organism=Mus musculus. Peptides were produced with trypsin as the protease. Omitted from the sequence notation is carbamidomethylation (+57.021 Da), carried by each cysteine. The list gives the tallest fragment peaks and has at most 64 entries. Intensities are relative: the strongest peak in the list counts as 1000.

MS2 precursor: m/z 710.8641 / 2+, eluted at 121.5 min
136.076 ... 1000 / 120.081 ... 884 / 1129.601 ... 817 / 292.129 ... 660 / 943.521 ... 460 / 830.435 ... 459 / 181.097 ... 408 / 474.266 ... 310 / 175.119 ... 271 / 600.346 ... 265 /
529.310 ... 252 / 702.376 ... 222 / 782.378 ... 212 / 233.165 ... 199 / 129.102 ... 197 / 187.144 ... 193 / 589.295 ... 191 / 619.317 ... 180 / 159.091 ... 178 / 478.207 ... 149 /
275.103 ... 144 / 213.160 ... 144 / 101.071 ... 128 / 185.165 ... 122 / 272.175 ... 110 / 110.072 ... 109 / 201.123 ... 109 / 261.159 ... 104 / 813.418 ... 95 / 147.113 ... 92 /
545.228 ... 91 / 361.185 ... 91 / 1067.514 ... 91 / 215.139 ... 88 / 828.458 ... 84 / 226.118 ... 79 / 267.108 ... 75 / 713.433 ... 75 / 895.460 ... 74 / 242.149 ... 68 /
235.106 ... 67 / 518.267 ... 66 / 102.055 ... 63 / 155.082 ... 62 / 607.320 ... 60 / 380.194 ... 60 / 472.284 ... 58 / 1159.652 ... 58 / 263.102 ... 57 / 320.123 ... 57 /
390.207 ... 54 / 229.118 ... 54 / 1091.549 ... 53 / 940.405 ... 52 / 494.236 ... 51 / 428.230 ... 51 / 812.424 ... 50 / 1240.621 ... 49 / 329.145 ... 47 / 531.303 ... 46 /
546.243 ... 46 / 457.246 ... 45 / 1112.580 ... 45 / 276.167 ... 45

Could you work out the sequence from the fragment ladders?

From precursor m/z 710.8641 and charge 2+, the neutral mass comes to 1419.714 Da.

The y ions, taken from the C-terminus, build up from water plus a proton (19.018):
y1 175.119: +156.101 = R
y(n) 361.185: +186.066 = a gap, perhaps W, or A + D, or E + G
y(n) 474.266: +113.081 = L/I
y(n) 589.295: +115.029 = D
y(n) 702.376: +113.081 = L/I
y(n) 830.435: +128.059 = Q
y(n) 943.521: +113.086 = L/I
y(n) 1129.601: +186.080 = W
Last y ion to MH+: 291.12 = a gap, perhaps Q + Y

From a start of one proton (1.007), the b ions read from the N-terminal end:
b2 292.129: +291.122 = a gap, perhaps Q + Y
b3 478.207: +186.078 = W

From these steps alone: [291.122 Da]WLQLDL[186.066 Da]R. Each L may be isoleucine.

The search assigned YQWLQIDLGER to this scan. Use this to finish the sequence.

YQ accounts for the 291.122 gap (calc. 291.122).
GE accounts for the 186.066 gap (calc. 186.064).
Whole peptide: calculated 1419.715 Da, measured 1419.714.

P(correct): 0.99
Interpreted peaks: 175.119 (y1+ +R), 361.185 (y3+ +GE), 474.266 (y4+ +L), 589.295 (y5+ +D), 702.376 (y6+ +I), 830.435 (y7+ +Q), 943.521 (y8+ +L), 1129.601 (y9+ +W), 292.129 (b2+ +YQ), 478.207 (b3+ +W), 812.424 (y7-H2O+), 1112.580 (y9-NH3+), 1240.621 (y10-NH3+), 275.103 (b2-NH3+), 201.123 (ID-CO internal), 229.118 (ID internal), 242.149 (LQ internal), 428.230 (QWL internal), 101.071 (imm. Q), 102.055 (imm. E), 136.076 (imm. Y), 159.091 (imm. W)
Likely also present: EHINLGCDVDFDIAGPSIR (3+), giving 267.108 (b2+), 380.194 (b3+), 472.284 (y4+), 494.236 (b4+), 529.310 (y5+), 600.346 (y6+), 607.320 (b5+), 713.433 (y7+), 828.458 (y8+)